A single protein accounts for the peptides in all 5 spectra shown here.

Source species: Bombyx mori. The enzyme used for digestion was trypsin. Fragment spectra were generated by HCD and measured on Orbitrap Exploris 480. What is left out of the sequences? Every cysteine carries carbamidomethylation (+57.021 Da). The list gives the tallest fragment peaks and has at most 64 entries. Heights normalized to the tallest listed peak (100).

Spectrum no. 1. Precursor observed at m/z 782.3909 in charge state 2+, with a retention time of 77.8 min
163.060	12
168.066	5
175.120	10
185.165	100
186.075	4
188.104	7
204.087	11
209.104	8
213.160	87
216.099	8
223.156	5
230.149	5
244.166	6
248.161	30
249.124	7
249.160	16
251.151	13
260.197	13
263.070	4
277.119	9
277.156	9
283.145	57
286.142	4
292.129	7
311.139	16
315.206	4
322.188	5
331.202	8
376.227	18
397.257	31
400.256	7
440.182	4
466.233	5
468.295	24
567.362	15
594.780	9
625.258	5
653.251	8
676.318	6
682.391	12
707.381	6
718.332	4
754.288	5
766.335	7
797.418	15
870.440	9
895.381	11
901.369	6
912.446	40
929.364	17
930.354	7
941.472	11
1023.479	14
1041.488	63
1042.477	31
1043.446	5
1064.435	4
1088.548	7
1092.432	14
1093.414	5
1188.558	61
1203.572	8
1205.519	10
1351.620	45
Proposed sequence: VLYFEDDDVAHIK (confident, 99%)
Peak annotations:
a2	185.165
b2	213.160
y9	1041.488
y10	1188.558
internal YF-CO	283.145
y11	1351.620
y8	912.446
y3	397.257
y4	468.295
b3	376.227
internal LY-CO	249.160
internal YF	311.139
y7	797.418
y5	567.362
y9-H2O	1023.479
internal HI	251.151
y2	260.197
y6	682.391
y10^2	594.780
internal LY	277.156
internal FE	277.119
internal AH	209.104
internal FE-CO	249.124
y11^2	676.318
internal AHI	322.188
internal HI-CO	223.156
internal YFE	440.182
internal DVA	286.142

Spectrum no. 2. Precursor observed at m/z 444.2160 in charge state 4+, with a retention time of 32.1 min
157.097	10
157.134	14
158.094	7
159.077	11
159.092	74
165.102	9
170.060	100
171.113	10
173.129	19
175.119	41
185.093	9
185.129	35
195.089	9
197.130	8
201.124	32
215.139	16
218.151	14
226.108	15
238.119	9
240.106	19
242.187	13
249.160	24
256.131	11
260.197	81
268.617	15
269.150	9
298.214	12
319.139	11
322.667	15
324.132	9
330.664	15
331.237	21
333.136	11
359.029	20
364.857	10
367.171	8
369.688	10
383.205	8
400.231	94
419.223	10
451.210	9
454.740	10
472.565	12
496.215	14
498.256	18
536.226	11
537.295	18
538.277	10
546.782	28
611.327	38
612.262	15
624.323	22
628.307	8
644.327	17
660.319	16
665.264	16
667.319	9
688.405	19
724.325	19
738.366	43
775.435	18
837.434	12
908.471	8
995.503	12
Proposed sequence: WATHGEPSAVNSHPQR (confident, 99%)
Peak annotations:
y3	400.231
immonium W	159.092
y6	738.366
y1	175.119
y10^2	546.782
y5	624.323
y4	537.295
y9^2	498.256
y7	837.434
y13^3	472.565
y9	995.503
internal PSA	256.131
y10^3	364.857
y7^2	419.223
y6^2	369.688
y8^2	454.740
y4^2	269.150
internal HGE	324.132
internal PSA-H2O	238.119
y3-NH3	383.205
y8	908.471
internal ATHG	367.171
y1-NH3	158.094

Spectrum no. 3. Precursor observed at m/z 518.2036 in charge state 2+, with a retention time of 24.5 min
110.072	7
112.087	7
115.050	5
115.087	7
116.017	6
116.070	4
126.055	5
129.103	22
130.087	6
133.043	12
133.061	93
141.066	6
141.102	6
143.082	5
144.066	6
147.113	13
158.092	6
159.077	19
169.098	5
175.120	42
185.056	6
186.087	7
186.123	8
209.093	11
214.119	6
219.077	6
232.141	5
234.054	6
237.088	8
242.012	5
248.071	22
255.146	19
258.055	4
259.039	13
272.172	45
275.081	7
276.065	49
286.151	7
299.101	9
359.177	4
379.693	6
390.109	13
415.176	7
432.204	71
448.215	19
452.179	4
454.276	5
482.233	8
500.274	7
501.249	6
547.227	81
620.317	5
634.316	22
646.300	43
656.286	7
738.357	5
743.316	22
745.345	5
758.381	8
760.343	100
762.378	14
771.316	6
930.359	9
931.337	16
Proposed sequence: DCNVDCPR (confident, 99%)
Peak annotations:
y6	760.343
y4	547.227
y3	432.204
b2	276.065
y2	272.172
y5	646.300
y1	175.120
y6-NH3	743.316
a2	248.071
y2-NH3	255.146
b3	390.109
immonium C(cam)	133.043
internal NV-CO	186.123
y3-NH3	415.176
internal CN	275.081
immonium R-NH3	112.087
internal NV	214.119
y1-NH3	158.092
b2-H2O	258.055
y7-NH3^2	452.179

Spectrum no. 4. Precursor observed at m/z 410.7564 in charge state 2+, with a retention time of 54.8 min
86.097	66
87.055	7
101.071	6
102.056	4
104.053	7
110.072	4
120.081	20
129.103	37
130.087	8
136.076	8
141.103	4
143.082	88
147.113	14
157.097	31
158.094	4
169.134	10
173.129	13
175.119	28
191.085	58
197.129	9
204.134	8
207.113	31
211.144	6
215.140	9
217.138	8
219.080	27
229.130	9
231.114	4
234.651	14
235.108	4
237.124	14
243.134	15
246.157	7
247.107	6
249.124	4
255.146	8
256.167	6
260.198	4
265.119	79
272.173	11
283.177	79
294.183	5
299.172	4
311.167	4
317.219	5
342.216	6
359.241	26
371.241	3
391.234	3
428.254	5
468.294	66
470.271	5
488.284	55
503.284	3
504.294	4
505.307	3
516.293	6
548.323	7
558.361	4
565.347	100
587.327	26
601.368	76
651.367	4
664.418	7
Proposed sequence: GVVPPVPR (confident, 99%)
Peak annotations:
y5	565.347
y5^2	283.177
y4	468.294
a2	129.103
b2	157.097
y1	175.119
y4^2	234.651
y2	272.173
y2-NH3	255.146
y5-NH3	548.323
y6	664.418
b3	256.167
internal VPP	294.183
y1-NH3	158.094
y3	371.241
internal PPVP	391.234

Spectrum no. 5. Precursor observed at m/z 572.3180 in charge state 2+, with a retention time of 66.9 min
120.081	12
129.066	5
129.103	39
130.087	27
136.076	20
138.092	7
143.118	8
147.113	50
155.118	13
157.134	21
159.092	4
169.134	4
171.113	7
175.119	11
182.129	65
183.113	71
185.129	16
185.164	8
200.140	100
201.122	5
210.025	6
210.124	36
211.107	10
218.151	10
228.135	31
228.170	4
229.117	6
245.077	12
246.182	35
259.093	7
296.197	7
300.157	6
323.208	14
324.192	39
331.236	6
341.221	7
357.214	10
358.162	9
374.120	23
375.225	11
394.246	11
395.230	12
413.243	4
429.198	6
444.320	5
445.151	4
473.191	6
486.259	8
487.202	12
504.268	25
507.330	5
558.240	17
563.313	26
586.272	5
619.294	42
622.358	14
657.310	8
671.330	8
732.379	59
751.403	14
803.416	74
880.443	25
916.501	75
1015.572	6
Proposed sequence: QVLALDEEVK (confident, 99%)
Peak annotations:
a2	200.140
y8	916.501
y7	803.416
y6	732.379
y1	147.113
y5	619.294
b3-NH3	324.192
y1-H2O	129.103
b2-H2O	210.124
y2	246.182
b2	228.135
y1-NH3	130.087
p-H2O^2	563.313
b8-H2O	880.443
y4	504.268
internal DEE	374.120
internal LA-CO	157.134
internal LA	185.129
b3-H2O	323.208
b7-H2O	751.403
b6-H2O	622.358
internal DE	245.077
internal LDEE	487.202
b4-NH3	395.230
b4-H2O	394.246
y3	375.225
y3-H2O	357.214
b2-NH3	211.107
internal LDE	358.162
y4-H2O	486.259
b3	341.221
internal EE	259.093
internal ALDE	429.198
internal ALD	300.157
internal DEEV	473.191
internal LD	229.117
y9	1015.572
b5-H2O	507.330
internal LD-CO	201.122
internal LALD	413.243
y2-H2O	228.170

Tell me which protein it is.
glutamine--fructose-6-phosphate transaminase (isomerizing) (101743496, A0A8R2ALC1).

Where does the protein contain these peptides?
WATHGEPSAVNSHPQR (90-105), GVVPPVPR (226-233), VLYFEDDDVAHIK (266-278), QVLALDEEVK (512-521), DCNVDCPR (658-665).

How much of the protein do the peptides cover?
The protein has 674 residues and they cover 55 of them (8%).